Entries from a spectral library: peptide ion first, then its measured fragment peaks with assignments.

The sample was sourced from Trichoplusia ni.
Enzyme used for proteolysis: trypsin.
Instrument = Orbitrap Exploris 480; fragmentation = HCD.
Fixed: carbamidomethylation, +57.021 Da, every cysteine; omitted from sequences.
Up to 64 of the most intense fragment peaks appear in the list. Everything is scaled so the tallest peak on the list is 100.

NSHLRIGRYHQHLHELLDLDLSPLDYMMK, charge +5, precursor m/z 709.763
'120.081' '10'
'129.102' '5' y1-H2O
'130.086' '4' y1-NH3
'136.076' '6' immonium Y
'147.113' '7' y1
'157.097' '3'
'173.128' '7' int(LS-CO)
'183.149' '7' int(PL-CO)
'201.123' '11' int(LS)
'211.144' '3' int(PL)
'229.118' '6' int(LD)
'278.153' '5' y2
'300.192' '4'
'326.171' '6' int(PLD)
'409.193' '3' y3
'449.213' '37' y7²⁺
'461.237' '3'
'489.234' '5' int(PLDY)
'492.729' '5' y8²⁺
'555.793' '5'
'556.044' '4'
'572.256' '7' y4
'574.645' '4'
'583.976' '6' b14³⁺
'612.821' '3'
'613.071' '5'
'615.379' '3'
'617.661' '4'
'620.275' '5' int(PLDYM)
'626.991' '27' b15³⁺
'655.356' '5'
'659.346' '6'
'662.851' '3'
'663.101' '3'
'664.686' '24' b16³⁺
'681.859' '3' b11²⁺
'687.284' '15' y5
'693.381' '3'
'702.380' '13' b17³⁺
'706.364' '4' precursor-NH3⁵⁺
'735.050' '5'
'740.723' '68' b18³⁺
'750.390' '6' b12²⁺
'769.087' '3'
'778.418' '7'
'792.935' '4'
'800.368' '14' y6
'806.931' '10' b13²⁺
'810.754' '4'
'811.087' '10'
'816.760' '100' b20³⁺
'836.415' '3'
'854.455' '3' b21³⁺
'875.460' '9' b14²⁺
'877.795' '6'
'897.420' '47' y7
'939.985' '7' b15²⁺
'959.479' '7'
'984.453' '10' y8
'996.523' '4' b16²⁺
'1053.572' '3'
'1058.546' '3'
'1110.579' '5' b18²⁺
'1224.636' '6' b20²⁺
ID confidence: confident

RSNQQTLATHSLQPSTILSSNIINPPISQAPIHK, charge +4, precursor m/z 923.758
'129.102' '18' y1-H2O
'284.172' '8' y2
'402.198' '6' int(LSSN)
'494.309' '19' y4
'495.790' '10' y9²⁺
'535.312' '6' y10-H2O²⁺
'544.316' '76' y10²⁺
'565.347' '8' y5
'569.294' '7' b10²⁺
'578.296' '10'
'578.963' '6'
'594.324' '8' int(PPISQA)
'601.338' '9' y11²⁺
'604.306' '7'
'612.810' '12' b11²⁺
'615.991' '24'
'621.996' '8' b17³⁺
'659.691' '9' b18³⁺
'660.347' '11' b12-H2O²⁺
'669.350' '9' b12²⁺
'688.700' '6' b19³⁺
'689.035' '14' b19³⁺ iso1
'719.383' '8'
'733.380' '67' b13²⁺
'750.054' '7'
'780.439' '13' y7
'782.409' '6'
'793.419' '18' b22³⁺
'800.415' '6'
'804.461' '6'
'828.432' '7' b7
'857.933' '8'
'866.936' '30' b16-H2O²⁺
'875.946' '24' b16²⁺
'899.468' '10' b8
'908.662' '6'
'909.493' '6'
'910.482' '7'
'913.498' '8'
'918.488' '7'
'932.489' '41' b17²⁺
'941.511' '5'
'989.030' '27' b18²⁺
'990.574' '41' y9
'1000.515' '9' b9
'1023.543' '12' b19-H2O²⁺
'1024.032' '5' b19-NH3²⁺
'1032.545' '11' b19²⁺
'1058.050' '7'
'1067.058' '7' b20-H2O²⁺
'1087.626' '100' y10
'1119.575' '6' b10-H2O
'1124.081' '15' b21-H2O²⁺
'1133.083' '61' b21²⁺
'1137.578' '9' b10
'1175.632' '6'
'1184.648' '10' y11-NH3
'1189.625' '24' b22²⁺
'1201.666' '47' y11
'1246.670' '6'
'1303.186' '13' b24²⁺
'1314.757' '17' y12
'1337.698' '7' b12
'1465.751' '17' b13
ID confidence: probable

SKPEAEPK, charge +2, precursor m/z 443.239
'129.102' '100' y1-H2O
'147.113' '2' y1
'171.112' '3'
'181.097' '1'
'198.123' '5' b2-H2O
'199.107' '5' b2-NH3
'216.134' '15' b2
'226.155' '4' y2-H2O
'227.102' '6' int(PE)
'244.165' '23' y2
'298.139' '6' int(PEA)
'335.673' '14' y6²⁺
'355.197' '3' y3-H2O
'399.187' '4'
'399.721' '1' y7²⁺
'427.182' '22' int(PEAE)
'524.235' '1' int(PEAEP)
'555.275' '2' y5-H2O
'573.287' '4' y5
'583.271' '1'
'642.308' '1' b6
'652.330' '2' y6-H2O
'670.341' '63' y6
ID confidence: confident

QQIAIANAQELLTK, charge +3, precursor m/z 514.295
'129.102' '60' y1-H2O
'130.086' '44' y1-NH3
'136.075' '24'
'141.437' '25'
'147.113' '43' y1
'152.352' '23'
'185.128' '37' int(IA)
'186.087' '57' int(AN)
'186.894' '26'
'200.103' '41' int(AQ)
'200.140' '24'
'230.150' '30' y2-H2O
'240.098' '45' b2-NH3
'248.160' '100' y2
'257.124' '71' b2
'325.187' '48'
'328.163' '26'
'329.144' '29' int(AQE)
'353.182' '84' b3-NH3
'361.245' '63' y3
'423.236' '94' b4-H2O
'424.217' '61' b4-NH3
'424.863' '23'
'432.783' '25'
'441.246' '99' b4
'469.917' '27'
'474.329' '29' y4
'536.321' '39' b5-H2O
'554.331' '80' b5
'555.386' '34'
'582.568' '28'
'585.359' '29' y5-H2O
'594.801' '24'
'603.372' '68' y5
'613.739' '26'
'714.406' '47' y6-NH3
'731.434' '35' y6
'802.467' '53' y7
ID confidence: confident